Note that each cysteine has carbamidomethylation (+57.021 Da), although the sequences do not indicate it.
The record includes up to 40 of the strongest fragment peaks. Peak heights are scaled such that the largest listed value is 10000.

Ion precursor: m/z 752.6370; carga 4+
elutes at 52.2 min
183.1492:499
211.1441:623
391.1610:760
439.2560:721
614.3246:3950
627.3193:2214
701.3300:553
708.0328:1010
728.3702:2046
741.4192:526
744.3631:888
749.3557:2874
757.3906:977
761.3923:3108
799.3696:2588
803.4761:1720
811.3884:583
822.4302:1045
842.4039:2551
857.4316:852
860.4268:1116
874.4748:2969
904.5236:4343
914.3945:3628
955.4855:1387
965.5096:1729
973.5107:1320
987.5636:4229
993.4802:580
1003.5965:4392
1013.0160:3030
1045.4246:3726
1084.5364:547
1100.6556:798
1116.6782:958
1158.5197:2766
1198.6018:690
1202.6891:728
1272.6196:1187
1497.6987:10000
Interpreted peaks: 183.1492 [int. PI-CO], 211.1441 [int. PI], 439.2560 [int. PIVE], 627.3193 [y5], 749.3557 [y13++], 799.3696 [y7], 860.4268 [b9], 914.3945 [y8], 973.5107 [b10], 1158.5197 [y10], 1497.6987 [y13]
ID: YAAIAQNAGLVPIVEPEILMDGDHSIDR
Match probability: 0.90
Molecular formula: C132H211N35O43S; Error: +2.3 ppm; Intensity explained: 35%; Precursor neutral mass: 3006.519 Da

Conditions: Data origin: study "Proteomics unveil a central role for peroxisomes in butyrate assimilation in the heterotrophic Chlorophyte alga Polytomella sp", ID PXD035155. The material is from Polytomella sp. SAG 198.80. Sample details: strain: SAG 198.80; material: cells; medium: HBP medium with butyrate (1 gC/L); time: exponential growth phase. The digest was prepared with trypsin. Instrument of acquisition: Q Exactive HF.